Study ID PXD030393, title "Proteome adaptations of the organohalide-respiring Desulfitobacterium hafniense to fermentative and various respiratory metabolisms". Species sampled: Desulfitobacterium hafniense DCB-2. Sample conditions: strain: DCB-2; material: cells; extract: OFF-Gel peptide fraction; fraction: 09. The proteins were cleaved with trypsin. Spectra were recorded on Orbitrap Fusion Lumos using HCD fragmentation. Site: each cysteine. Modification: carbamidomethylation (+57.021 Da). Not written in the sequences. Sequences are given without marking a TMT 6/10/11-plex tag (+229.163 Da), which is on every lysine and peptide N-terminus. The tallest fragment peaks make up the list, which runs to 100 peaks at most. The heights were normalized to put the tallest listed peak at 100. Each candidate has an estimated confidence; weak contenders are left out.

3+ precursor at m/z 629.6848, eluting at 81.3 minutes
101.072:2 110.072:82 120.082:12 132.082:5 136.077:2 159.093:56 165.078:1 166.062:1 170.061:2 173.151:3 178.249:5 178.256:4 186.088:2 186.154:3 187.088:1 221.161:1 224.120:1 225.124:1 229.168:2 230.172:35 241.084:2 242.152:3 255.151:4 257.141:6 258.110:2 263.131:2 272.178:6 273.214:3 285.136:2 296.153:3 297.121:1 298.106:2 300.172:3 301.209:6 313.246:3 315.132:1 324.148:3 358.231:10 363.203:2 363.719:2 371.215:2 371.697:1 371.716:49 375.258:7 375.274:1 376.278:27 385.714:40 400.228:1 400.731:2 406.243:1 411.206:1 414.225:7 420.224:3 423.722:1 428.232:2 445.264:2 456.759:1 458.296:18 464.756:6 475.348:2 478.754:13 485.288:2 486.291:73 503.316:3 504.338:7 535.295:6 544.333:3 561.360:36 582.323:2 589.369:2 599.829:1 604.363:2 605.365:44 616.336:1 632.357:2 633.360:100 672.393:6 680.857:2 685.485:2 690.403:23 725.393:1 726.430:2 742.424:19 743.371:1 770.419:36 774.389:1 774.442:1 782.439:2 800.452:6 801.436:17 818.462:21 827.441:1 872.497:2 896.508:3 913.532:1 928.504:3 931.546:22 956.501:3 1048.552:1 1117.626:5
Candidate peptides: {"AGQFHWLQEGQK": 0.99}
Modified residues: only the fixed ones
Formula: C81[13C]8H133N21[15N]2O22
Monoisotopic mass: 1886.0205 Da
Matched intensity: 82%
Bonds covered: 11 of 11
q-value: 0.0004
Source protein: Molybdopterin oxidoreductase (Dhaf_3153, B8G1C3)
Location: 194-205
Species: Desulfitobacterium hafniense
Order not shown by the fragments: none
Peaks accounted for: 101.072: immonium Q | 110.072: immonium H | 120.082: immonium F | 159.093: immonium W | 186.088: internal GQ | 230.172: intact tag | 242.152: internal LQ | 257.141: internal FH-CO | 258.110: internal QE | 272.178: internal WL-CO | 273.214: a1 | 285.136: internal FH | 296.153: internal HW-CO | 297.121: internal QEG-H2O | 300.172: internal WL | 301.209: b1 | 315.132: internal QEG | 324.148: internal HW | 358.231: b2 | 376.278: y1 | 385.714: b5^2 | 400.731: y5-H2O^2 | 428.232: internal WLQ | 458.296: a3 | 478.754: b6^2 | 486.291: b3 | 504.338: y2 | 535.295: b7^2 | 544.333: y3-NH3 | 561.360: y3 | 605.365: a4 | 616.336: b4-NH3 | 633.360: b4 | 672.393: y4-H2O | 690.403: y4 | 742.424: a5 | 770.419: b5 | 800.452: y5-H2O | 801.436: y5-NH3 | 818.462: y5 | 913.532: y6-H2O | 928.504: a6 | 931.546: y6 | 956.501: b6 | 1117.626: y7